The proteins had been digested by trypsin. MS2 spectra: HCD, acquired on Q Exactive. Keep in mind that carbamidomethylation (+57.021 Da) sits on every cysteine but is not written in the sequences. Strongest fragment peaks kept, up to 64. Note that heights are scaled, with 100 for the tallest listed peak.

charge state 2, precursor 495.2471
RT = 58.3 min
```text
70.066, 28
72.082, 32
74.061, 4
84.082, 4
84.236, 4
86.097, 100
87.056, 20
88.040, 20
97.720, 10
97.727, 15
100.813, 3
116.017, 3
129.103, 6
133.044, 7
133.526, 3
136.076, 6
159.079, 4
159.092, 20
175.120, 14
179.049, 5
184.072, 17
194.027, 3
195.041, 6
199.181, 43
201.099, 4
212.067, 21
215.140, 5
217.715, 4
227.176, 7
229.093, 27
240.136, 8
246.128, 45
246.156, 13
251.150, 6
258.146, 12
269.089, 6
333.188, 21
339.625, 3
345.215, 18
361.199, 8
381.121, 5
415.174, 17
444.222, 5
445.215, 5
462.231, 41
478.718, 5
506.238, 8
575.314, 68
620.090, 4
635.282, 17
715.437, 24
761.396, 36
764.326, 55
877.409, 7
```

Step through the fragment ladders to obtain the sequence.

With a charge of 2+, the precursor at m/z 495.2471 amounts to 988.480 Da as a neutral molecule.

Series: y; read from: C-terminus; start: water plus a proton (19.018):
y1 175.120: +156.102 = R
y2 246.156: +71.036 = A
y3 333.188: +87.032 = S
y4 462.231: +129.043 = E
y5 575.314: +113.083 = L/I
y6 761.396: +186.082 = W
Final y -> MH+: 228.09 = a gap that fits M + P, or N + N (order open)

b series from the N-terminal end, starting value H+ (1.007):
b2 229.093: +228.086 = a gap that fits M + P, or N + N (order open)
b3 415.174: +186.081 = W

Result: (228.086 Da)WLESAR, incomplete where a mass is shown. Leu and Ile weigh the same, so both are written L.

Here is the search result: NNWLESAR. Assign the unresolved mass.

- NN: calculated 228.086, observed 228.086
Whole peptide: calculated 988.473 Da, measured 988.480.

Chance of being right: 0.99
Ion assignments: 86.097 imm. L/I | 87.056 a1 | 159.092 imm. W | 175.120 y1 | 201.099 a2 | 212.067 b2-NH3 | 229.093 b2 | 246.156 y2 | 333.188 y3 | 415.174 b3 | 444.222 y4-H2O | 462.231 y4 | 575.314 y5 | 761.396 y6